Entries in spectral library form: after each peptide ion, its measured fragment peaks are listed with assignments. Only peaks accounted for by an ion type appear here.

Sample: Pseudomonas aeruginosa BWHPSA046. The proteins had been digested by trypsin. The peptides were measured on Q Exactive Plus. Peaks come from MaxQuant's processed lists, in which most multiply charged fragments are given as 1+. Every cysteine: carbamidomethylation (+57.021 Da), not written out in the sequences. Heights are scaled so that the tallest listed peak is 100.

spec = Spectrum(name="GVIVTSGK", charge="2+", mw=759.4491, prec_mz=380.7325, peakList={
    60.045: (7.36, "imm(S)"),
    72.081: (29.32, "imm(V)"),
    74.061: (9.92, "imm(T)"),
    84.081: (5.21, "imm(K-NH3)"),
    86.097: (100.00, "imm(L/I)"),
    129.102: (47.46, "a2"),
    130.087: (3.88, "y1-NH3"),
    145.062: (3.69, "internal SG"),
    147.113: (6.83, "y1"),
    157.097: (11.82, "b2"),
    185.165: (7.23, "internal VI-CO"),
    213.160: (5.73, "internal VI"),
    291.167: (8.26, "y3"),
    392.213: (20.12, "y4"),
    491.282: (18.77, "y5"),
    604.367: (19.35, "y6")
})
Confidence: confident, 98%

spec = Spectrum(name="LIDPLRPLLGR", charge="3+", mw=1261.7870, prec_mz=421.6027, peakList={
    143.118: (2.18, "internal LG-CO"),
    171.113: (1.65, "internal LG"),
    175.119: (2.38, "y1"),
    199.180: (16.99, "a2"),
    227.175: (2.66, "b2"),
    367.246: (1.15, "internal PLR"),
    510.307: (1.40, "y9-NH3 2+"),
    555.361: (5.36, "y5"),
    904.575: (3.74, "y8-NH3"),
    921.598: (100.00, "y8"),
    1036.625: (33.76, "y9"),
    1149.710: (12.92, "y10")
})
Confidence: confident, 99%

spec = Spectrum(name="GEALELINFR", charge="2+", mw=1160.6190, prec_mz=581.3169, peakList={
    84.045: (2.35, "imm(E-H2O)"),
    86.097: (32.79, "imm(L/I)"),
    102.055: (5.16, "imm(E)"),
    120.081: (8.28, "imm(F)"),
    157.133: (15.87, "internal AL-CO"),
    159.076: (17.43, "a2"),
    175.119: (10.03, "y1"),
    185.128: (11.58, "internal AL"),
    187.071: (53.12, "b2"),
    201.087: (2.94, "internal EA"),
    215.138: (4.16, "internal LE-CO"),
    240.096: (3.95, "b3-H2O"),
    243.134: (9.05, "internal LE"),
    258.108: (56.98, "b3"),
    296.160: (1.88, "internal EAL-H2O"),
    305.161: (1.78, "y2-NH3"),
    314.170: (7.28, "internal EAL"),
    322.187: (4.70, "y2"),
    343.198: (4.97, "a4"),
    356.219: (1.64, "internal LEL"),
    371.193: (4.16, "b4"),
    419.201: (4.57, "y3-NH3"),
    427.254: (2.08, "internal ALEL"),
    436.230: (24.90, "y3"),
    472.242: (2.53, "a5"),
    500.236: (2.91, "b5"),
    549.313: (40.48, "y4"),
    662.397: (65.33, "y5"),
    773.433: (5.47, "y6-H2O"),
    774.417: (1.91, "y6-NH3"),
    791.439: (100.00, "y6"),
    904.523: (34.38, "y7"),
    975.560: (25.29, "y8")
})
Confidence: confident, 99%